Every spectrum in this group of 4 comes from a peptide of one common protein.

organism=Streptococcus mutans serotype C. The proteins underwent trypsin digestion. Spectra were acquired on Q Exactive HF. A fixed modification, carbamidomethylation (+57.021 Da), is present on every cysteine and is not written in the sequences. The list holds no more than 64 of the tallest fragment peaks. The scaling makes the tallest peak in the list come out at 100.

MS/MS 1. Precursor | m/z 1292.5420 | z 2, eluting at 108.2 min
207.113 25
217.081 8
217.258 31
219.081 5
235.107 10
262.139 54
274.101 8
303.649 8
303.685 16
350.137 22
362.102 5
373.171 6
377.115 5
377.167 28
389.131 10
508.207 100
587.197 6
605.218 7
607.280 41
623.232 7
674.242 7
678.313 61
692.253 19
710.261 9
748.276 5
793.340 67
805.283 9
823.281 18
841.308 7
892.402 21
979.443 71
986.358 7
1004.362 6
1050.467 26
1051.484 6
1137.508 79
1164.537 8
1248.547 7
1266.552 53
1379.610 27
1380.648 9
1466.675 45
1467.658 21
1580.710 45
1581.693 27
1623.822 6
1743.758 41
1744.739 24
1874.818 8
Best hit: SFDTGDSMYNSLESASVDAVMDDK
Confidence: 0.99
Runners-up: -
Annotated peaks: 508.207 = b5 | 1137.508 = y11 | 979.443 = y9 | 793.340 = y7 | 678.313 = y6 | 262.139 = y2 | 1266.552 = y12 | 1580.710 = y15 | 1466.675 = y14 | 607.280 = y5 | 1743.758 = y16 | 377.167 = y3 | 1050.467 = y10 | 207.113 = a2 | 350.137 = b3 | 892.402 = y8 | 692.253 = b7-H2O | 823.281 = b8-H2O | 235.107 = b2 | 389.131 = internal-DTGD | 710.261 = b7 | 217.081 = internal-DT | 1874.818 = y17 | 623.232 = b6 | 986.358 = b9-H2O | 1248.547 = y12-H2O | 841.308 = b8 | 605.218 = b6-H2O | 1004.362 = b9 | 373.171 = internal-ASVD | 219.081 = internal-SM | 362.102 = internal-MDD

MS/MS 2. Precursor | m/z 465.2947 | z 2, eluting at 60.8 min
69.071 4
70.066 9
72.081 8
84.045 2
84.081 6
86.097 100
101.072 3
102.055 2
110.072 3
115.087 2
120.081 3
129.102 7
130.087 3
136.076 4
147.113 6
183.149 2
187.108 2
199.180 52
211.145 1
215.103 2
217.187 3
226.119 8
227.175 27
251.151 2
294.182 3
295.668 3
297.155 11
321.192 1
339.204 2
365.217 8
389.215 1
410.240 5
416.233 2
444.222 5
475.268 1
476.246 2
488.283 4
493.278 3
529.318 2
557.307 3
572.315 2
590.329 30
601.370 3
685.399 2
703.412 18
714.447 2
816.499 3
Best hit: IILPQAFK
Confidence: 0.99
Runners-up: -
Annotated peaks: 86.097 = L/I immonium | 199.180 = a2 | 590.329 = y5 | 227.175 = b2 | 703.412 = y6 | 297.155 = internal-PQA | 70.066 = P immonium | 226.119 = internal-PQ | 365.217 = y3 | 129.102 = y1-H2O | 84.081 = K-NH3 immonium | 147.113 = y1 | 410.240 = internal-LPQA | 444.222 = internal-PQAF | 101.072 = Q immonium | 295.668 = y5(2+) | 294.182 = y2 | 816.499 = y7 | 493.278 = y4 | 130.087 = y1-NH3 | 120.081 = F immonium | 476.246 = y4-NH3 | 84.045 = Q-NH3 immonium | 339.204 = internal-LPQ | 183.149 = internal-LP-CO | 475.268 = y4-H2O | 211.145 = internal-LP

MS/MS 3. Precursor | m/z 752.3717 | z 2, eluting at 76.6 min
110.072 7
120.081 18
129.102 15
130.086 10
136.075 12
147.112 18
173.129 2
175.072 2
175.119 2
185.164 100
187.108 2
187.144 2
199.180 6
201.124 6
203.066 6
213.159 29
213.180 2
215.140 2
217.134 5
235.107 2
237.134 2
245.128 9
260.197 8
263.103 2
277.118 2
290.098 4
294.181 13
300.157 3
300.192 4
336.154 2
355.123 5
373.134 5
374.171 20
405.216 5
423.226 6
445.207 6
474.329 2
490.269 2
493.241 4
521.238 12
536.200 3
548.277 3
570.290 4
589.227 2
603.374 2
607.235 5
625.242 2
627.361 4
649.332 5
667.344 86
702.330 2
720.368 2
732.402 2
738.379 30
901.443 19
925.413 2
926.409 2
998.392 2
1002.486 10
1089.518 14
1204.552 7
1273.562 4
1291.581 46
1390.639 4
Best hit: IVSDSTYAPFEFK
Confidence: 0.99
Runners-up: -
Annotated peaks: 185.164 = a2 | 667.344 = y5 | 1291.581 = y11 | 738.379 = y6 | 213.159 = b2 | 374.171 = internal-PFE | 901.443 = y7 | 147.112 = y1 | 120.081 = F immonium | 129.102 = y1-H2O | 1089.518 = y9 | 294.181 = y2 | 136.075 = Y immonium | 521.238 = internal-PFEF | 1002.486 = y8 | 130.086 = y1-NH3 | 245.128 = internal-PF | 1204.552 = y10 | 423.226 = y3 | 203.066 = internal-SD | 445.207 = internal-APFE | 405.216 = y3-H2O | 217.134 = internal-PF-CO | 649.332 = y5-H2O | 493.241 = y8-NH3(2+) | 570.290 = y4 | 290.098 = internal-SDS | 1273.562 = y11-H2O | 300.192 = b3 | 1390.639 = y12 | 235.107 = internal-YA | 175.072 = internal-SD-CO | 277.118 = internal-FE | 720.368 = y6-H2O | 187.108 = internal-VS | 336.154 = internal-TYA

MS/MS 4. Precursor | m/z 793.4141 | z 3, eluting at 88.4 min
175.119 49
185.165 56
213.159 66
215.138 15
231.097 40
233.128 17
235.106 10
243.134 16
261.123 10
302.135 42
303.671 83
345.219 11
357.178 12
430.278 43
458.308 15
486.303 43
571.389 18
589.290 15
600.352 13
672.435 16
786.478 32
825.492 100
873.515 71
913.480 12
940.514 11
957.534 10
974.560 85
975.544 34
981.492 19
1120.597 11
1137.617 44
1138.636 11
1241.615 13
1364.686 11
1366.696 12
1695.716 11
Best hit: KKIFDFSDPYYTSNTLLAVR
Confidence: 0.99
Runners-up: -
Annotated peaks: 974.560 = y9 | 873.515 = y8 | 175.119 = y1 | 1137.617 = y10 | 786.478 = y7 | 981.492 = b8 | 571.389 = y5 | 672.435 = y6 | 458.308 = y4 | 1241.615 = b10 | 1120.597 = y10-NH3 | 345.219 = y3 | 957.534 = y9-NH3
Likely interfering peptide: LVIENLEDSYNFDPKNPTLR (3+, m/z 793.07): 213.159 = b2 | 486.303 = y4 | 825.492 = y7 | 940.514 = y8 | 1364.686 = y11

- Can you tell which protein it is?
  ABC transporter substrate-binding protein/permease (IGS65_004085, A0AAX1K5A2).

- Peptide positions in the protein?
  IVSDSTYAPFEFK (30-42), SFDTGDSMYNSLESASVDAVMDDK (160-183), KKIFDFSDPYYTSNTLLAVR (347-366), IILPQAFK (649-656).

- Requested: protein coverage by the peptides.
  9% of the sequence (65 out of 728 residues).